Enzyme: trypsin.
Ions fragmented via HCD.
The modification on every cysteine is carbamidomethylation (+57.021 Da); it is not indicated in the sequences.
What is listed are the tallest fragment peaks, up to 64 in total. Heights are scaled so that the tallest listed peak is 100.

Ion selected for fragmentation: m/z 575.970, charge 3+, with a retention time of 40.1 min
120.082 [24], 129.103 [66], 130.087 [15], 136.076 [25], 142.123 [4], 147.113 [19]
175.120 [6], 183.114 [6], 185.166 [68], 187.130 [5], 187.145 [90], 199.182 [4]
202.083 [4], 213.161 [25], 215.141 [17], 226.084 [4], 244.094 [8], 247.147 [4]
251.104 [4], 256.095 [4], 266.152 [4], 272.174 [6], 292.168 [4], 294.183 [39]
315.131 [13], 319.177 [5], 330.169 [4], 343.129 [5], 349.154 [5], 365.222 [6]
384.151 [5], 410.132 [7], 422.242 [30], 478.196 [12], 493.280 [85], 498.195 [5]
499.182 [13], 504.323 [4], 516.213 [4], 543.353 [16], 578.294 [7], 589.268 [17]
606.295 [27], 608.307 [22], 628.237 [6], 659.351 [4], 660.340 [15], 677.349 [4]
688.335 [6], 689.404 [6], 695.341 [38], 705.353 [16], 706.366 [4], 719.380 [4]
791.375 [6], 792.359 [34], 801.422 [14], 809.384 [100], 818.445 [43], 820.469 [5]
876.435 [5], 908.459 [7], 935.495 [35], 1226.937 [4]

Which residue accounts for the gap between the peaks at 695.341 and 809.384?
The gap comes to 114.043. The residue that fits is asparagine (N), residue mass 114.043.

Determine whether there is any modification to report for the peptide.
No reportable modification.

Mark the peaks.
147.113: y1 | 294.183: y2 | 365.222: y3 | 183.114: y3^2 | 422.242: y4 | 493.280: y5 | 247.147: y5^2 | 608.307: y6 | 695.341: y7 | 809.384: y8 | 908.459: y9 | 213.161: b2 | 504.323: b4 | 689.404: b6 | 818.445: b7 | 129.103: y1-H2O | 130.087: y1-NH3 | 791.375: y8-H2O | 792.359: y8-NH3 | 801.422: b7-NH3 | 185.166: a2 | 202.083: int. NS | 226.084: int. NE-H2O | 244.094: int. NE | 292.168: int. KY | 315.131: int. ANE | 349.154: int. YAN | 478.196: int. YANE | 120.082: F immonium | 136.076: Y immonium

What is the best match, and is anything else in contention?
1. VLKYANEVNSDAGAFK | 0.99

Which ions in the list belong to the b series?
b2, b4, b6 and b7.